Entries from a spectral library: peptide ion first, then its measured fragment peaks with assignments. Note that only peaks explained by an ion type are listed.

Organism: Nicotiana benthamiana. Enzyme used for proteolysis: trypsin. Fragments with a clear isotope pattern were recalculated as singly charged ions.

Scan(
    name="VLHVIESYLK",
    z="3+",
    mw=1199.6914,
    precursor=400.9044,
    peaks=[(102.055, 346, "E immonium"), (110.071, 415, "H immonium"), (129.102, 421, "y1-H2O+"), (130.086, 305, "y1-NH3+"), (136.076, 453, "Y immonium"), (147.113, 586, "y1+"), (185.165, 181, "a2+"), (209.140, 111, "HV-CO internal"), (223.108, 97, "SY-CO internal"), (223.156, 129, "LH-CO internal"), (237.134, 121, "HV internal"), (251.103, 139, "SY internal"), (251.150, 761, "LH internal"), (260.197, 490, "y2+"), (350.219, 1000, "b3+"), (423.260, 130, "y3+"), (449.287, 554, "b4+"), (510.292, 527, "y4+"), (534.376, 596, "a5+"), (562.370, 151, "b5+"), (621.323, 185, "y5-H2O+"), (639.334, 470, "y5+"), (752.419, 318, "y6+"), (833.476, 103, "y7-H2O+"), (851.487, 746, "y7+"), (970.535, 135, "y8-H2O+"), (988.547, 709, "y8+"), (1083.619, 115, "y9-H2O+"), (1101.630, 538, "y9+")]
)
Confidence in the match: 0.99

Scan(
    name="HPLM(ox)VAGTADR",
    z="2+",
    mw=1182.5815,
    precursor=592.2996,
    peaks=[(110.071, 690, "H immonium"), (158.092, 51, "y1-NH3+"), (175.119, 489, "y1+"), (228.134, 49, "VAG internal"), (230.114, 48, "AGT internal"), (235.119, 806, "b2+"), (273.120, 59, "y2-NH3+"), (330.192, 278, "b3-H2O+"), (358.179, 99, "PLM(ox) internal"), (457.251, 65, "PLM(ox)V internal"), (475.243, 38, "y9++"), (519.252, 226, "y5+"), (528.288, 69, "PLM(ox)VA internal"), (590.289, 215, "y6+"), (689.356, 218, "y7+"), (772.393, 340, "y8-CH4SO+"), (836.393, 253, "y8+"), (885.478, 447, "y9-CH4SO+"), (949.477, 478, "y9+"), (982.531, 614, "y10-CH4SO+"), (991.463, 49, "b10-H2O+"), (1009.474, 44, "b10+"), (1046.529, 1000, "y10+")]
)
Confidence in the match: 0.99

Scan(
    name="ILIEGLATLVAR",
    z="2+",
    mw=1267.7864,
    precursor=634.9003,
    peaks=[(102.055, 100, "E immonium"), (175.119, 229, "y1+"), (199.180, 716, "a2+"), (227.175, 753, "b2+"), (340.259, 93, "b3+"), (458.308, 306, "y4+"), (559.356, 156, "y5+"), (630.393, 427, "y6+"), (743.479, 116, "y7+"), (800.498, 861, "y8+"), (929.541, 1000, "y9+"), (1042.625, 846, "y10+")]
)
Confidence in the match: 0.99

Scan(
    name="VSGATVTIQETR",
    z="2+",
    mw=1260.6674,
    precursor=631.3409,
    peaks=[(101.071, 15, "Q immonium"), (145.061, 29, "SG internal"), (159.113, 163, "a2+"), (169.097, 21, "b2-H2O+"), (173.128, 27, "TV-CO internal"), (175.119, 55, "y1+"), (183.113, 16, "TV-H2O internal"), (187.108, 161, "b2+"), (201.123, 37, "TV internal"), (212.102, 36, "GAT-H2O internal"), (216.098, 57, "SGA internal"), (226.118, 175, "b3-H2O+"), (230.113, 42, "GAT internal"), (244.129, 133, "b3+"), (276.167, 96, "y2+"), (287.171, 111, "a4+"), (315.166, 82, "b4+"), (317.145, 61, "SGAT internal"), (388.219, 21, "a5+"), (398.200, 278, "b5-H2O+"), (405.210, 62, "y3+"), (416.213, 78, "b5+"), (497.270, 70, "b6-H2O+"), (516.240, 15, "y4-NH3+"), (533.267, 202, "y4+"), (598.320, 17, "b7-H2O+"), (646.351, 246, "y5+"), (729.393, 16, "y6-H2O+"), (730.375, 16, "y6-NH3+"), (747.399, 1000, "y6+"), (846.467, 537, "y7+"), (929.505, 35, "y8-H2O+"), (947.515, 628, "y8+"), (1000.540, 38, "y9-H2O+"), (1018.551, 94, "y9+"), (1057.561, 85, "y10-H2O+"), (1075.573, 456, "y10+"), (1144.594, 157, "y11-H2O+"), (1162.606, 286, "y11+")]
)
Confidence in the match: 0.99

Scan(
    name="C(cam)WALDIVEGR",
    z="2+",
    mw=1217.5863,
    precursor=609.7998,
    peaks=[(133.043, 92, "a1+"), (159.092, 108, "W immonium"), (175.119, 245, "y1+"), (232.140, 109, "y2+"), (319.122, 662, "a2+"), (347.117, 284, "b2+"), (418.154, 296, "b3+"), (460.250, 98, "y4+"), (573.336, 199, "y5+"), (688.362, 442, "y6+"), (801.446, 453, "y7+"), (872.483, 1000, "y8+"), (1058.560, 82, "y9+")]
)
Confidence in the match: 0.99